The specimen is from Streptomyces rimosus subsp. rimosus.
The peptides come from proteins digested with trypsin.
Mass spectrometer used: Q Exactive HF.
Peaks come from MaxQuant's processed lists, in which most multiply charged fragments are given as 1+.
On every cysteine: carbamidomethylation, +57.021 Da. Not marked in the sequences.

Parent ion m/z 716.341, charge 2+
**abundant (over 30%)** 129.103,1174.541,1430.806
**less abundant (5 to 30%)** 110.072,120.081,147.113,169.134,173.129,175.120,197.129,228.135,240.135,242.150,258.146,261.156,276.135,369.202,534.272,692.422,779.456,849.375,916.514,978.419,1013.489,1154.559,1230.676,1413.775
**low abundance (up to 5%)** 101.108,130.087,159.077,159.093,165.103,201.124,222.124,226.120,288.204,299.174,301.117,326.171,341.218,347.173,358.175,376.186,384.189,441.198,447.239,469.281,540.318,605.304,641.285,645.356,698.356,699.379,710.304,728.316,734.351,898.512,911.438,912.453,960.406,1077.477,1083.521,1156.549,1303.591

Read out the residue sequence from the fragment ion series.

The precursor ion (m/z 716.341, charge 2+) has a neutral mass of 1430.667 Da.

y fragments, read from the C-terminus, starting with one water and one proton (19.018):
y1 147.113: +128.095 = K
y2 261.156: +114.043 = N
y3 447.239: +186.083 = W
y4 534.272: +87.033 = S
y5 605.304: +71.032 = A
y6 734.351: +129.047 = E
y7 849.375: +115.024 = D
y8 978.419: +129.044 = E
y9 1077.477: +99.058 = V
y10 1174.541: +97.064 = P
y11 1303.591: +129.050 = E
From the final y ion to the whole peptide (MH+): 128.08 = K

It matches KEPVEDEASWNK, which is 1430.668 Da by calculation.

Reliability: high, 99%
Annotated peaks: 147.113 [y1+] | 261.156 [y2+] | 447.239 [y3+] | 534.272 [y4+] | 605.304 [y5+] | 734.351 [y6+] | 849.375 [y7+] | 978.419 [y8+] | 1077.477 [y9+] | 1174.541 [y10+] | 1303.591 [y11+] | 258.146 [b2+] | 129.103 [y1-H2O+] | 130.087 [y1-NH3+] | 960.406 [y8-H2O+] | 240.135 [b2-H2O+] | 441.198 [b8-NH3++] | 101.108 [a1+] | 326.171 [int EPV] | 159.093 [Imm-W]